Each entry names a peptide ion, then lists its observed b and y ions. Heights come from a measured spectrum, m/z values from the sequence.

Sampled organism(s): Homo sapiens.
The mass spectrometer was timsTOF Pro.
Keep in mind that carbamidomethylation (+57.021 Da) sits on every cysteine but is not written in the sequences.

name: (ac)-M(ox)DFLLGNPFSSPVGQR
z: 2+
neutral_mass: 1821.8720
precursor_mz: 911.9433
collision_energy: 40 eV
data:
  305.080: 0.45  # b2
  360.199: 0.65  # y3
  452.149: 0.57  # b3
  459.267: 0.61  # y4
  556.320: 0.67  # y5
  565.233: 0.67  # b4
  643.352: 0.41  # y6
  678.317: 0.51  # b5
  730.384: 0.36  # y7
  735.338: 0.47  # b6
  849.381: 0.23  # b7
  877.453: 0.20  # y8
  974.505: 0.73  # y9
  1088.548: 0.13  # y10
  1145.570: 0.74  # y11
  1258.654: 1.00  # y12

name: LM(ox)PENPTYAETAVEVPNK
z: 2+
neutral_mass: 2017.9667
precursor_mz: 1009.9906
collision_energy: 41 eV
data:
  358.208: 1.00  # y3
  457.277: 0.76  # y4
  586.320: 0.59  # y5
  601.265: 0.74  # b5
  685.388: 0.10  # y6
  756.425: 0.70  # y7
  857.473: 0.68  # y8
  962.429: 0.46  # b8
  986.515: 0.87  # y9
  1263.556: 0.38  # b11

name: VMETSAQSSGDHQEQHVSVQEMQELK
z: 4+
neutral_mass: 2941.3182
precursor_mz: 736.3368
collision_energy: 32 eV
data:
  260.197: 0.48  # y2
  360.159: 0.58  # b3
  664.337: 1.00  # y11(2+)
  728.367: 0.58  # y12(2+)
  905.440: 0.13  # y7
  921.398: 0.62  # b9
  1004.508: 0.44  # y8
  1054.987: 0.57  # y18(2+)
  1098.503: 0.50  # y19(2+)
  1162.532: 0.53  # y20(2+)

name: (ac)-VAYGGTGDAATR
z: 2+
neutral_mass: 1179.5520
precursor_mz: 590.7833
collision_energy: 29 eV
data:
  490.230: 0.76  # b5
  533.268: 0.98  # y5
  590.289: 1.00  # y6
  591.277: 0.54  # b6
  691.337: 0.20  # y7
  763.326: 0.67  # b8
  1006.448: 0.75  # b11

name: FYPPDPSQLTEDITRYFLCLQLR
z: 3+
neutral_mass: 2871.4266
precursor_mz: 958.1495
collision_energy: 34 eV
data:
  311.139: 1.00  # b2
  408.192: 0.36  # b3
  529.346: 0.54  # y4
  620.271: 0.47  # b5
  685.374: 0.68  # y10(2+)
  914.475: 0.63  # y14(2+)
  1078.562: 0.26  # y17(2+)
  1233.128: 0.51  # y20(2+)
  1281.655: 0.35  # y21(2+)

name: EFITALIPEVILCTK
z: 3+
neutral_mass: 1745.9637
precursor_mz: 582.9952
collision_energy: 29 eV
data:
  277.118: 0.15  # b2
  480.265: 1.00  # y8(2+)
  521.275: 0.87  # y4
  634.359: 0.32  # y5
  733.428: 0.28  # y6
  862.470: 0.42  # y7

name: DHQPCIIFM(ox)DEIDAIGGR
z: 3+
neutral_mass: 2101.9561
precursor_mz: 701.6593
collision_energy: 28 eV
data:
  253.093: 0.48  # b2
  319.621: 0.71  # b5(2+)
  381.152: 0.34  # b3
  402.246: 0.24  # y4
  432.705: 1.00  # b7(2+)
  473.283: 0.48  # y5
  478.204: 0.43  # b4
  546.753: 0.23  # y10(2+)
  579.757: 0.52  # b9(2+)
  588.310: 0.54  # y6
  620.287: 0.58  # y11(2+)
  637.271: 0.39  # b10(2+)
  638.235: 0.36  # b5
  676.829: 0.42  # y12(2+)
  701.394: 0.44  # y7
  701.792: 0.66  # b11(2+)
  733.371: 0.46  # y13(2+)
  751.319: 0.53  # b6
  758.334: 0.51  # b12(2+)
  813.387: 0.29  # y14(2+)
  851.366: 0.57  # b14(2+)
  864.403: 0.53  # b7
  907.908: 0.48  # b15(2+)
  945.464: 0.21  # y9
  1011.472: 0.41  # b8
  1092.499: 0.61  # y10
  1158.507: 0.43  # b9
  1239.567: 0.07  # y11

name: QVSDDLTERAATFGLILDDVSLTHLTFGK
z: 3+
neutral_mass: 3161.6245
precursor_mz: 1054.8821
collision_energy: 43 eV
data:
  430.193: 0.64  # b4
  452.250: 1.00  # y4
  545.220: 0.23  # b5
  658.304: 0.59  # b6
  702.393: 0.21  # y6
  802.899: 0.27  # b15(2+)
  803.441: 0.39  # y7
  1003.557: 0.24  # y9
  1080.545: 0.64  # b20(2+)
  1217.652: 0.53  # y11
  1332.679: 0.51  # y12

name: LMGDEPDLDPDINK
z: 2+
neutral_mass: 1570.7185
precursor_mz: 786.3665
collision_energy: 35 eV
data:
  302.153: 0.61  # b3
  374.240: 0.74  # y3
  417.180: 1.00  # b4
  546.223: 0.38  # b5
  586.320: 0.87  # y5
  701.346: 0.52  # y6
  758.303: 0.67  # b7
  814.430: 0.88  # y7
  871.387: 0.98  # b8
  929.457: 0.18  # y8
  986.414: 0.42  # b9
  1026.510: 0.73  # y9
  1155.553: 0.38  # y10
  1270.580: 0.45  # y11
  1327.601: 0.71  # y12

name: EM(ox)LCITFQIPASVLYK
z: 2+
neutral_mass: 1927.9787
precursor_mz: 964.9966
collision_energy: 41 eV
data:
  277.085: 0.88  # b2
  423.260: 0.44  # y3
  550.200: 0.54  # b4
  609.361: 0.55  # y5
  663.284: 0.52  # b5
  680.398: 0.91  # y6
  777.451: 0.44  # y7
  890.535: 0.60  # y8
  911.400: 0.50  # b7
  1018.593: 1.00  # y9
  1039.459: 0.33  # b8
  1152.543: 0.43  # b9
  1165.662: 0.53  # y10
  1266.709: 0.51  # y11
  1379.793: 0.44  # y12

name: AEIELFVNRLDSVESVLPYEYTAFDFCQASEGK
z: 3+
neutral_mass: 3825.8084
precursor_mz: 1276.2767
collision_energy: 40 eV
data:
  420.209: 0.53  # y4
  556.298: 0.60  # b5
  619.305: 0.72  # y6
  779.335: 0.65  # y7
  808.420: 0.56  # b14(2+)
  901.470: 0.56  # b16(2+)
  956.907: 0.54  # y16(2+)
  958.012: 1.00  # b17(2+)
  1006.539: 0.50  # b18(2+)
  1041.431: 0.14  # y9
  1188.499: 0.27  # y10

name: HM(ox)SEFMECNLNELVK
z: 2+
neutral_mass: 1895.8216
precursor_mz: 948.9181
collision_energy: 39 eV
data:
  285.102: 0.96  # b2
  359.265: 1.00  # y3
  602.351: 0.61  # y5
  648.245: 0.58  # b5
  779.285: 0.60  # b6
  829.478: 0.38  # y7
  908.328: 0.89  # b7
  1118.551: 0.28  # y9
  1182.401: 0.76  # b9
  1396.660: 0.60  # y11
  1612.734: 0.57  # y13

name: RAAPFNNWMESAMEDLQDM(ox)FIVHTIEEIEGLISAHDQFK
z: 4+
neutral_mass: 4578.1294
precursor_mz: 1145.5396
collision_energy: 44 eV
data:
  416.701: 0.69  # y7(2+)
  479.238: 0.70  # b8(2+)
  529.785: 0.59  # y9(2+)
  537.267: 0.49  # y4
  558.296: 0.62  # y10(2+)
  609.280: 0.41  # b10(2+)
  622.817: 0.86  # y11(2+)
  652.796: 0.17  # b11(2+)
  657.347: 0.38  # b6
  674.326: 0.25  # y5
  688.314: 0.62  # b12(2+)
  745.363: 0.24  # y6
  753.834: 0.50  # b13(2+)
  771.390: 0.48  # b7
  818.356: 0.35  # b14(2+)
  832.395: 0.47  # y7
  875.869: 0.92  # b15(2+)
  932.411: 0.42  # b16(2+)
  945.479: 0.79  # y8
  983.997: 1.00  # y17(2+)
  1058.563: 0.07  # y9
  1088.509: 0.50  # b9
  1090.073: 0.59  # y19(2+)
  1115.584: 0.43  # y10
  1127.472: 0.52  # b19(2+)
  1358.668: 0.07  # y23(2+)
  1375.612: 0.43  # b23(2+)
  1472.724: 0.30  # y25(2+)
  1506.662: 0.42  # b13

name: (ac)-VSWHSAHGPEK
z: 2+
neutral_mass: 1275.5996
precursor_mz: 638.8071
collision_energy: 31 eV
data:
  276.155: 0.90  # y2
  552.257: 0.56  # b4
  638.326: 1.00  # y6
  639.289: 0.16  # b5
  1001.459: 0.65  # b9
  1130.501: 0.39  # b10